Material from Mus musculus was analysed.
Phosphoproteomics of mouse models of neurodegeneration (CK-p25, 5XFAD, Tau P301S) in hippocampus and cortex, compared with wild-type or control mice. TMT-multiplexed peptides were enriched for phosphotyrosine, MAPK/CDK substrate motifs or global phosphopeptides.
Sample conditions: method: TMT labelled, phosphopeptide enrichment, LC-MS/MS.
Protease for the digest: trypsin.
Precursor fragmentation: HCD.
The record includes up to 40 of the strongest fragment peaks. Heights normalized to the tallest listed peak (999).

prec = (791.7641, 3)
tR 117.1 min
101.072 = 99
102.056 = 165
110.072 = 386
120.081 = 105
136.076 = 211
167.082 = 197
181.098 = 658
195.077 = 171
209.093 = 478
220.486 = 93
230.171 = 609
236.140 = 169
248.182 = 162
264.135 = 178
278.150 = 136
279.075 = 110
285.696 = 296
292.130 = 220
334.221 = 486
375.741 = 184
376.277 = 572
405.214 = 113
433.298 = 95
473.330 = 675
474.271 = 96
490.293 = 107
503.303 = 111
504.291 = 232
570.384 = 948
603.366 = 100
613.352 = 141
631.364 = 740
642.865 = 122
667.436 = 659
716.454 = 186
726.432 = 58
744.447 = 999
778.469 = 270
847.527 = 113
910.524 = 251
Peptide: [TMT6plex]-SVSQLPS[Phospho]PPLLPT[Phospho]PPPK[TMT6plex] (99%)
Calculated mass: 2372.2563 Da
Bond coverage: 7 of 16
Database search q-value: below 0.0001
Stretches of unproven order: S1-S3, P6-T13
Identified fragments: 101.072 Q immonium, 230.171 whole tag, 279.075 int PT[Phospho], 285.696 y3^2+, 334.221 y4^2+, 375.741 y5-H3PO4^2+, 376.277 y1, 473.330 y2, 503.303 b3, 570.384 y3, 603.366 a4, 613.352 b4-H2O, 631.364 b4, 667.436 y4, 716.454 a5, 726.432 b5-H2O, 744.447 b5, 847.527 y6-H3PO4, 910.524 b7-H3PO4